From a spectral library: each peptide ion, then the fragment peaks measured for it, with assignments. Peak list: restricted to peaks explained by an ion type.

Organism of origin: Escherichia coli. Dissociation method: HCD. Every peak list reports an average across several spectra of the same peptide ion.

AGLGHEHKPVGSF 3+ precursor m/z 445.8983
- (101.07,244) = a2
- (102.06,69) = imm. E
- (110.07,882) = imm. H
- (120.08,1000) = imm. F
- (129.07,182) = b2
- (166.09,596) = y1
- (167.09,89) = y1 13C
- (253.12,117) = y2
- (254.15,75) = int(PVG)
- (324.13,78) = int(GHE)
- (341.18,68) = int(PVGS)
- (365.19,52) = int(GLGH)
- (506.26,214) = y5
- (519.26,66) = y9++
- (547.77,116) = y10++
- (595.31,93) = y11-H2O++
- (604.31,60) = y11++
- (632.82,173) = y12++
- (634.36,71) = y6
- (771.41,78) = y7
- (900.46,63) = y8
Conf.: 99%

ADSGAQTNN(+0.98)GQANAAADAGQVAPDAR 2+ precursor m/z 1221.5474
- (175.12,122) = y1
- (246.16,748) = y2
- (313.11,42) = b4-H2O
- (361.18,40) = y3
- (384.15,42) = b5-H2O
- (402.16,112) = b5
- (458.24,1000) = y4
- (512.21,36) = b6-H2O
- (529.27,800) = y5
- (530.22,89) = b6
- (530.29,124) = y5 13C
- (613.26,74) = b7-H2O
- (614.25,29) = b7-H2O 13C
- (628.34,234) = y6
- (631.27,91) = b7
- (727.30,58) = b8-H2O
- (728.29,42) = b8-NH3
- (745.31,73) = b8
- (756.40,103) = y7
- (813.42,308) = y8
- (842.33,32) = b9-H2O
- (860.34,52) = b9
- (884.46,409) = y9
- (917.36,40) = b10
- (999.49,321) = y10
- (1027.41,39) = b11-H2O
- (1028.40,45) = b11-NH3
- (1045.42,54) = b11
- (1070.52,385) = y11
- (1098.44,43) = b12-H2O
- (1099.44,47) = b12-NH3
- (1116.45,49) = b12
- (1141.56,360) = y12
- (1212.60,275) = y13
- (1213.03,30) = prec-NH3++
- (1213.62,157) = y13 13C
- (1230.50,37) = b13
- (1283.53,36) = b14-H2O
- (1284.52,55) = b14-NH3
- (1301.53,60) = b14
- (1309.61,30) = y14-NH3
- (1326.64,310) = y14
- (1354.57,29) = b15-H2O
- (1355.56,43) = b15-NH3
- (1397.68,300) = y15
- (1508.71,37) = y16-NH3
- (1525.74,102) = y16
- (1565.73,28) = y17-NH3
- (1582.76,265) = y17
- (1680.76,48) = y18-NH3
- (1697.79,315) = y18
- (1794.80,45) = y19-NH3
- (1811.83,198) = y19
- (1912.88,178) = y20
Conf.: 99%

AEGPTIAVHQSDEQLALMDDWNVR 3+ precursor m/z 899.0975
- (101.07,182) = imm. Q
- (102.06,144) = imm. E
- (110.07,180) = imm. H
- (127.09,58) = int(GP-CO)
- (155.08,115) = int(GP)
- (171.11,111) = int(AV)
- (173.09,236) = a2
- (175.12,386) = y1
- (197.13,104) = int(TI-H2O)
- (201.09,235) = b2
- (215.14,93) = int(TI)
- (238.12,126) = int(GPT-H2O)
- (256.13,99) = int(GPT)
- (258.11,123) = b3
- (274.19,130) = y2
- (551.28,92) = b6-H2O
- (574.31,500) = y4
- (689.34,493) = y5
- (723.34,126) = b14-H2O++
- (732.34,240) = b14++
- (788.88,139) = b15++
- (804.36,663) = y6
- (935.40,1000) = y7
- (987.49,222) = b10-NH3
- (1048.49,775) = y8
- (1119.52,777) = y9
- (1232.61,205) = y10
- (1248.10,85) = y22++
- (1335.61,104) = b13
Conf.: 99%